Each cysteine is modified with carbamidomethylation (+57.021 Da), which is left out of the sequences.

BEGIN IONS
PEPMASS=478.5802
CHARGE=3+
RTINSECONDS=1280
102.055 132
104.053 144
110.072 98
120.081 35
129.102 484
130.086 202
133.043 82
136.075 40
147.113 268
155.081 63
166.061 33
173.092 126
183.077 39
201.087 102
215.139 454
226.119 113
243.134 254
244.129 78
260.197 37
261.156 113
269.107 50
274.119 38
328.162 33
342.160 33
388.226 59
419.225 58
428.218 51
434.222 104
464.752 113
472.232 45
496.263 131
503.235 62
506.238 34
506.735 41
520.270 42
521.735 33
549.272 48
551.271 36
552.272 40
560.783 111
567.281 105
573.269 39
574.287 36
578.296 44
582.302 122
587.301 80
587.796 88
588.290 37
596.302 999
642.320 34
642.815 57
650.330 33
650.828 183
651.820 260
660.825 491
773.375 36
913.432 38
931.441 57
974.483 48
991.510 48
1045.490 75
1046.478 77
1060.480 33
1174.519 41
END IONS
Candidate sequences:
1. IEAETDRVTGTNK | 99%
PTMs: none; Chemical formula: C58H100N18O24; Monoisotopic mass: 1432.7158 Da; Mass error: +2.1 ppm; Bonds covered: 9 of 12; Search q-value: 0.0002; Order not fixed by the main ion series: T5-D6, R7-V8, G10-T11
Fragment annotation:
102.055: imm. E
129.102: y1-H2O
130.086: y1-NH3
147.113: y1
173.092: y3-NH3^2
183.077: internal-EA-H2O
201.087: internal-EA
215.139: a2
243.134: b2
244.129: y2-NH3
261.156: y2
388.226: y7^2
419.225: y4
496.263: y9^2
520.270: y5
552.272: y10-NH3^2
560.783: y10^2
596.302: y11^2
651.820: y12-H2O^2
660.825: y12^2
974.483: y9-NH3
991.510: y9

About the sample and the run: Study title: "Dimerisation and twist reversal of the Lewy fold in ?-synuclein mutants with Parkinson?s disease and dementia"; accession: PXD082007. Species sampled: Homo sapiens. Sample conditions: material: brain; extract: sarkosyl-insoluble fraction; method: label-free LC-MS/MS, Q Exactive Plus. Digested with trypsin. Fragmentation method: HCD.